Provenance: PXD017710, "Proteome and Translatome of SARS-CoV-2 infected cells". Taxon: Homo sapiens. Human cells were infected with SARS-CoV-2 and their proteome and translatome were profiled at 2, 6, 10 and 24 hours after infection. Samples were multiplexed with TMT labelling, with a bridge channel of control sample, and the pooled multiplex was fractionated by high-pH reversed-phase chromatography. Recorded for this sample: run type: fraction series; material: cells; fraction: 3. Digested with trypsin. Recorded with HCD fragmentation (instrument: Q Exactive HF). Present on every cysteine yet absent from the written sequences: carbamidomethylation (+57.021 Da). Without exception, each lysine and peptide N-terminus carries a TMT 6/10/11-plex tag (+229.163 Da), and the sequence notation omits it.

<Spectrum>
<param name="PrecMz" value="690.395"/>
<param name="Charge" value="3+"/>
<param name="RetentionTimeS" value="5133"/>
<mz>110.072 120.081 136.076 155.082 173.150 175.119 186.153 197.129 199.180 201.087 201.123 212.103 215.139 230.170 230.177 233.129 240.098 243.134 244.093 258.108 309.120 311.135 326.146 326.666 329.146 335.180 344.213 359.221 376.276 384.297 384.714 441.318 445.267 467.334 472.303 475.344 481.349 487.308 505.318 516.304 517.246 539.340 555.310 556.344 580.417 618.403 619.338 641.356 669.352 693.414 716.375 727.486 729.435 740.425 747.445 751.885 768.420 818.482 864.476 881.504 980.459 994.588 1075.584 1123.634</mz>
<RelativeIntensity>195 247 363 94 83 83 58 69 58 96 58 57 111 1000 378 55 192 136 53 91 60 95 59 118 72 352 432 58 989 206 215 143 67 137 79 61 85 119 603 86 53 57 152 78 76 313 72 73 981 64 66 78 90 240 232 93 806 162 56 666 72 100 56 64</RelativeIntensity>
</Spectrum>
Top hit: NPNNVLIEQAELEK
ID confidence: almost certain
Mods: only the fixed ones
Theoretical neutral mass: 2068.1570 Da
Matched intensity: 66%
Cleavages seen: 12 of 13
Organism: Homo sapiens
Observed mass: 2068.163 Da
Peak assignments:
mz,ion
376.276,y1
505.318,y2
618.403,y3
747.445,y4
818.482,y5
1075.584,y7
344.213,b1
555.310,b3
669.352,b4
768.420,b5
881.504,b6
994.588,b7
1123.634,b8
487.308,y2-H2O
729.435,y4-H2O
864.476,b6-NH3
641.356,a4
740.425,a5
201.087,internal-AE
212.103,internal-PN
215.139,internal-IE-CO
240.098,internal-EQ-H2O
243.134,internal-IE
258.108,internal-EQ
311.135,internal-EQA-H2O
326.146,internal-PNN
329.146,internal-EQA
230.170,intact tag